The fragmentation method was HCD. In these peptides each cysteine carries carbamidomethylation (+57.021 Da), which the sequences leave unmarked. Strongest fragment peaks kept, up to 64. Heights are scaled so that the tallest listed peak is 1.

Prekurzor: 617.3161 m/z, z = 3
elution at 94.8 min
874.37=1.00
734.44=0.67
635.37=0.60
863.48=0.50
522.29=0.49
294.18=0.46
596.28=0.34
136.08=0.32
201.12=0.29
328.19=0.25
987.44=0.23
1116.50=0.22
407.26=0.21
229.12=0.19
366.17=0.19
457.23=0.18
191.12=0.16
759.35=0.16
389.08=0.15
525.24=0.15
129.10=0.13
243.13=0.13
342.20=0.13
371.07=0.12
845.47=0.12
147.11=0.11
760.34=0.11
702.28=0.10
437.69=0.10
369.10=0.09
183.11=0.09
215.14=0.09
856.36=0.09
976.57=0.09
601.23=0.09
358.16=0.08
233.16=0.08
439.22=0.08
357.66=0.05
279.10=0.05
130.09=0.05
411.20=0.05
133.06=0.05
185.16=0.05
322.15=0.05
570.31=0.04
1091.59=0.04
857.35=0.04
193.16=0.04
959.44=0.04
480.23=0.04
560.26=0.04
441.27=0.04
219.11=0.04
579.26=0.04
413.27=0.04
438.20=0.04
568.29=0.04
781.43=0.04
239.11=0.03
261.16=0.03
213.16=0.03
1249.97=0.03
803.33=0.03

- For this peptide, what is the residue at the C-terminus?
  Lysine, i.e. K.

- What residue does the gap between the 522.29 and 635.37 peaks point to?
  The gap equals 113.08 and corresponds to leucine or isoleucine (L/I), which has a residue mass of 113.08.

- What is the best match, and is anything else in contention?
  ATTHNAYDLEVIDIFK (99%)

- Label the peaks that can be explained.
  y1-H2O at 129.10, y1-NH3 at 130.09, imm Y at 136.08, y1 at 147.11, internal VI-CO at 185.16, internal DL-CO at 201.12, internal VI at 213.16, internal LE-CO at 215.14, internal DL at 229.12, internal IF-CO at 233.16, internal TH at 239.11, internal LE at 243.13, internal IF at 261.16, internal YD at 279.10, y2 at 294.18, internal VID at 328.19, internal LEV at 342.20, internal DLE at 358.16, y3 at 407.26, b4 at 411.20, b8 2+ at 437.69, internal VIDI at 441.27, internal DLEV at 457.23, y4 at 522.29, b5 at 525.24, a6 at 568.29, b6 at 596.28, y5 at 635.37, y6 at 734.44, y7-H2O at 845.47, b8-H2O at 856.36, y7 at 863.48, b8 at 874.37, y8 at 976.57, y9 at 1091.59

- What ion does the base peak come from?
  Peak at m/z 874.37, assigned b8: the first 8 residues (ATTHNAYD), charge 1+.

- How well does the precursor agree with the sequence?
  The theoretical value, m/z 617.3159, yields a relative error of +0.4 ppm.

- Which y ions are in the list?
  y1, y2, y3, y4, y5, y6, y7, y8 and y9.

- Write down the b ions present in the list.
  b4, b5, b6 and b8.